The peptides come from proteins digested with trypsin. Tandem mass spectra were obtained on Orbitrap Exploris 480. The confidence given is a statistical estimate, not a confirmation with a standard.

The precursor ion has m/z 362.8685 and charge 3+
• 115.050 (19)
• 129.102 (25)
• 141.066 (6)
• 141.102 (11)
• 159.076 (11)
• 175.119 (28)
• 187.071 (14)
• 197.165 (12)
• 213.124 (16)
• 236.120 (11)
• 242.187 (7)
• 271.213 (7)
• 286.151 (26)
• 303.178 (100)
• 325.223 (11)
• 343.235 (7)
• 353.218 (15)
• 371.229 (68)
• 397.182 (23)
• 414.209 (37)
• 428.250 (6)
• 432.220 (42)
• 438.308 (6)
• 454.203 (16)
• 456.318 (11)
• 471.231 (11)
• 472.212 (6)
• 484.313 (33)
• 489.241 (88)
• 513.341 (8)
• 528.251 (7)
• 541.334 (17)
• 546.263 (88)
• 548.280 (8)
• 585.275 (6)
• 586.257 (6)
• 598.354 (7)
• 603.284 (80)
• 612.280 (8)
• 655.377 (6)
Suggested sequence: KIELGGGEQR
Probability correct: 0.99
Molecular formula: C45H79N15O16; Monoisotopic mass: 1085.5829 Da; Cleavages seen: 8 of 9; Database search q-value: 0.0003
Fragment ions: {"303.178": "y2", "546.263": "y5", "489.241": "y4", "603.284": "y6", "371.229": "b3", "432.220": "y3", "414.209": "y3-H2O", "484.313": "b4", "175.119": "y1", "286.151": "y2-NH3", "115.050": "int. GG", "541.334": "b5", "353.218": "b3-H2O", "187.071": "int. GE", "159.076": "int. GE-CO", "471.231": "y4-H2O", "236.120": "y4-H2O²⁺", "456.318": "a4", "513.341": "a5", "598.354": "b6", "343.235": "a3", "528.251": "y5-H2O", "242.187": "b2", "472.212": "y4-NH3", "585.275": "y6-H2O", "586.257": "y6-NH3", "655.377": "b7"}